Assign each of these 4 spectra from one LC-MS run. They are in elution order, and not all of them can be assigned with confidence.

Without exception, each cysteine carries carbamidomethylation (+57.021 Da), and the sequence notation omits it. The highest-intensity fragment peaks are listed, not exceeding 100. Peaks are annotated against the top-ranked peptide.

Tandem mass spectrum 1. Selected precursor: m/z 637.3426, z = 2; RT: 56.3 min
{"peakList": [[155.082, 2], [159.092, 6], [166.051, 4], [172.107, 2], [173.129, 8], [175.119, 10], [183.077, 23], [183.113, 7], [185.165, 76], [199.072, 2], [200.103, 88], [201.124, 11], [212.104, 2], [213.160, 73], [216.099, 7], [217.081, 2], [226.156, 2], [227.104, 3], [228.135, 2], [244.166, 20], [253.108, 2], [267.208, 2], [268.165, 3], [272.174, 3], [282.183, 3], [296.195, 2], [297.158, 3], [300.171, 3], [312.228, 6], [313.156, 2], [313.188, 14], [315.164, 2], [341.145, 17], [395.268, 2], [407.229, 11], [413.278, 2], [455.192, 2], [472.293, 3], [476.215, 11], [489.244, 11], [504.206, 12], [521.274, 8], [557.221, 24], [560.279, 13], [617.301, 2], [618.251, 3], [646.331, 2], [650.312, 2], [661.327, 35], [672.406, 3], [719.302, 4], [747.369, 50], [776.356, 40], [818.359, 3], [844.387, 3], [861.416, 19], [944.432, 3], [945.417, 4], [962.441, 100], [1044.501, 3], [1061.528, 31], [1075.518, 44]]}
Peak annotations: 175.119 y1 +R; 560.279 y5; 661.327 y6 +T; 861.416 y8 +Q[Deamidated]A; 1061.528 y10 +VT; 213.160 b2 +IV; 312.228 b3 +V; 413.278 b4 +T; 844.387 y8-NH3; 945.417 y9-NH3; 1044.501 y10-NH3; 395.268 b4-H2O; 185.165 a2; 173.129 VT-CO internal; 183.113 VT-H2O internal; 201.124 VT internal
Possible sequences:
  IVVTQ[Deamidated]ATQEGAR: probable
Molecular formula: C53H92N16O20
Precursor error: +2.6 ppm
Bonds covered: 6 of 11
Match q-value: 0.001

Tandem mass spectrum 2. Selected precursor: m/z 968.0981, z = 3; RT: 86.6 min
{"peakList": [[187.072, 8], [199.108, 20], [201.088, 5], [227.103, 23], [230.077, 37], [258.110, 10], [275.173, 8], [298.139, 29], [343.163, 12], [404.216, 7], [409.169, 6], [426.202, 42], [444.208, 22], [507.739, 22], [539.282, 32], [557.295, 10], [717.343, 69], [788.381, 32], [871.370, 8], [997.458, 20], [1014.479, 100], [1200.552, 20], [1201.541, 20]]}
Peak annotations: 275.173 y2 +K[Methyl]N; 404.216 y3 +E; 717.343 y6 +PSE; 788.381 y7 +A; 1014.479 y9 +PE; 507.739 y9++; 1200.552 y11 +GE; 230.077 b2 +DN; 343.163 b3 +L; 444.208 b4 +T; 557.295 b5 +L; 997.458 y9-NH3; 426.202 b4-H2O; 539.282 b5-H2O; 187.072 AD internal; 199.108 EP-CO internal; 201.088 AE internal; 227.103 EP internal; 258.110 AAD internal; 298.139 PEA internal
Possible sequences:
  DNLTLWTSDQAADAEAGEPEAPSEEK[Methyl]N: outside chance

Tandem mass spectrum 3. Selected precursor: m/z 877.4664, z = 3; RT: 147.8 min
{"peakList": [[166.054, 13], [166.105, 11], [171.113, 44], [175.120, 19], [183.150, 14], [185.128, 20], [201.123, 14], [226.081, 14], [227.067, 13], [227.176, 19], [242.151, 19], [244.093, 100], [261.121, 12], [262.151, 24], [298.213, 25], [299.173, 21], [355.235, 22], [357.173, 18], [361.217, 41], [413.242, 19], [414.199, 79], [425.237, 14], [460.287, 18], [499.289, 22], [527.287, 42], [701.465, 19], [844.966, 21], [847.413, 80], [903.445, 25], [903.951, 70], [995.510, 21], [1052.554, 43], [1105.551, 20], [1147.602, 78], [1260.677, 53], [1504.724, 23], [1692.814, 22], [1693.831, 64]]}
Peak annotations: 175.120 y1 +R; 262.151 y2 +S; 361.217 y3 +V; 460.287 y4 +V; 701.465 y6 +KL; 1147.602 y10; 1260.677 y11 +L; 1504.724 y13 +DE; 1692.814 y15 +GM; 903.445 y16++ +L; 995.510 y18++ +AI; 171.113 b2 +GL; 299.173 b3 +Q; 414.199 b4 +D; 527.287 b5 +I; 499.289 a5; 185.128 IA internal; 201.123 LS internal; 227.176 II internal; 242.151 LQ internal; 244.093 QD internal; 298.213 IIA internal; 355.235 AILG internal; 413.242 DIIA internal; 903.951 y16++ isotope; 1693.831 y15 isotope
Possible sequences:
  GLQDIIAILGMDELSEDDKLVVSR isolated at M+1: secure
Molecular formula: C113H193N29O40S
Bonds covered: 15 of 23
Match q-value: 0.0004

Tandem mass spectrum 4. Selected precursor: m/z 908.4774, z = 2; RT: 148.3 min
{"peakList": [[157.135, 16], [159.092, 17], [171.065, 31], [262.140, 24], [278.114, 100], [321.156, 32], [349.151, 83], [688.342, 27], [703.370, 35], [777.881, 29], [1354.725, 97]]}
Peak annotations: 262.140 y2 +DK; 1354.725 y12; 278.114 b3 +YGG; 349.151 b4 +A; 321.156 a4
Possible sequences:
  YGGAITAALFLTEFVDK: probable
Molecular formula: C86H130N18O25
Precursor error: -2.9 ppm
Bonds covered: 4 of 16
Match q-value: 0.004

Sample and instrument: Sample conditions: organism: Thalassiosira pseudonana; strain: CCMP1335; material: whole cells; treatment: cobalt added (no zinc); time: log phase; medium: EDTA-buffered trace metal seawater medium. Digestion of the proteins employed trypsin. Mass spectrometer: Q Exactive.